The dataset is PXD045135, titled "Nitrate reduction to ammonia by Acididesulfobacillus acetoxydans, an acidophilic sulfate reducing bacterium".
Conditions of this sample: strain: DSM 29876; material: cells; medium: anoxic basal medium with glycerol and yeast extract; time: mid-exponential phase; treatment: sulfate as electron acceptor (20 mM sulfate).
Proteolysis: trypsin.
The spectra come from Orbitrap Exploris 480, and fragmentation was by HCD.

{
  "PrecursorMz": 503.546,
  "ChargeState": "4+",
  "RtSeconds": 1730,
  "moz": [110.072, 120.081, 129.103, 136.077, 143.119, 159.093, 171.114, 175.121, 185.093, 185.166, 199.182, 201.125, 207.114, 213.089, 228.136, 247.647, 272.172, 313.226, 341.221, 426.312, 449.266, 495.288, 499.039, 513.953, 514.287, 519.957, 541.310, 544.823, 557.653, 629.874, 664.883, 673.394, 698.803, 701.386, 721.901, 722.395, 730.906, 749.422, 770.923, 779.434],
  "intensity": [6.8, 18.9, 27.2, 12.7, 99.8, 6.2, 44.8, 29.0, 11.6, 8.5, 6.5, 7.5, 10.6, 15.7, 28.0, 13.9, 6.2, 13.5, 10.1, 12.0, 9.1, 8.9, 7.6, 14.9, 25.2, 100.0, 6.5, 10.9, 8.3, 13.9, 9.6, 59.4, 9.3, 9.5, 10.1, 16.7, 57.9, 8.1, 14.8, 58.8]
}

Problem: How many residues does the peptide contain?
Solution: It has 18 residues.

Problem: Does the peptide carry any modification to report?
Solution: No.

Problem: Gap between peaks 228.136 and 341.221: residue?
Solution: The gap equals 113.085 and corresponds to leucine or isoleucine (L/I), which has a residue mass of 113.084.

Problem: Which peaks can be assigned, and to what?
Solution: immonium Y (136.077) | a2 (143.119) | b2 (171.114) | y1 (175.121) | int PD-CO (185.093) | int PD (213.089) | b3 (228.136) | y3++ (247.647) | a4 (313.226) | b4 (341.221) | y11+++ (449.266) | y7++ (495.288) | p-H2O++++ (499.039) | y13+++ (519.957) | y8++ (544.823) | y14+++ (557.653) | y10++ (629.874) | y11-NH3++ (664.883) | y11++ (673.394) | y12-H2O++ (721.901) | y12-NH3++ (722.395) | y12++ (730.906) | y13-NH3++ (770.923) | y13++ (779.434)

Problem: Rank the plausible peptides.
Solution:
1. GLGLLPDSGLVLRPEYRR [very strong]

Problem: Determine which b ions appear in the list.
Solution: b2, b3 and b4.

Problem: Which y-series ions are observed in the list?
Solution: y1, y3, y7, y8, y10, y11, y12, y13 and y14.

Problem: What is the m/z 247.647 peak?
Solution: m/z 247.647: y3++, the last 3 residues (YRR), charge 2+.